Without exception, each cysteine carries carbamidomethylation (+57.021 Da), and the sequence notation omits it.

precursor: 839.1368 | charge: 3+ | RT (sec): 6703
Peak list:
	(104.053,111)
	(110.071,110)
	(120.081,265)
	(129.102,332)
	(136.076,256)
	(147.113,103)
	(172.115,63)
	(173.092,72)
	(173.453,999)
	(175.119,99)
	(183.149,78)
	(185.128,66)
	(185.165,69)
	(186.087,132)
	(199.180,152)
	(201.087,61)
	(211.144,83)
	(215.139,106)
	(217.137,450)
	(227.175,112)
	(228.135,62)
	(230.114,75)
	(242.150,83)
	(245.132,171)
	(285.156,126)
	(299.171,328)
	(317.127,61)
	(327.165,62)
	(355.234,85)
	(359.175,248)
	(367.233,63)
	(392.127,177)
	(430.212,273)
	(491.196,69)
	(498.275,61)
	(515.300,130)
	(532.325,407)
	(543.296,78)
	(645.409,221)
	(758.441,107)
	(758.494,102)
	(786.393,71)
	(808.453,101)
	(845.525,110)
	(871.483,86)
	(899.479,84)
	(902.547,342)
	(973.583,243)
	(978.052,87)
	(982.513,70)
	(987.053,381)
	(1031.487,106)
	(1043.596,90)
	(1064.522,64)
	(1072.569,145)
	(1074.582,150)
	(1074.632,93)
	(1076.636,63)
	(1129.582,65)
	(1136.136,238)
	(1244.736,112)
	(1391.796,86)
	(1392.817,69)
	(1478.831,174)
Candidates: {"MLNALPIFHSFGLTAGSLLPIFR": 0.99}
Formula: C120H187N29O28S | Monoisotopic mass: 2514.3821 Da | Share of listed intensity explained: 62% | Neutral mass: 2514.389 Da
Identified fragments: 217.137 = a_2, 532.325 = y_4, 987.053 = y_18^2+, 902.547 = y_8, 299.171 = internal LNA, 430.212 = b_4, 120.081 = immonium F, 359.175 = b_3, 973.583 = y_9, 1136.136 = y_21^2+, 645.409 = y_5, 1478.831 = y_14, 245.132 = b_2, 199.180 = internal LL-CO, 186.087 = internal NA, 515.300 = y_4-NH3, 227.175 = internal LL, 1244.736 = y_12, 104.053 = immonium M, 845.525 = y_7, 110.071 = immonium H, 215.139 = internal LT, 758.494 = y_6, 808.453 = y_15^2+, 175.119 = y_1, 1074.632 = y_10, 1043.596 = y_19^2+, 978.052 = y_18-H2O^2+, 1391.796 = y_13, 211.144 = internal LP, 183.149 = internal LP-CO, 543.296 = b_5, 230.114 = internal TAG, 173.092 = internal TA, 185.128 = internal AL, 228.135 = internal LN

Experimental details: Organisms in this study: Sulfurospirillum multivorans and Sulfurospirillum cavolei NBRC 109482. Conditions of this sample: material: cells; extract: crude extract, short SDS gel cleanup. Enzyme: trypsin. Fragmentation: HCD; instrument: Orbitrap Fusion.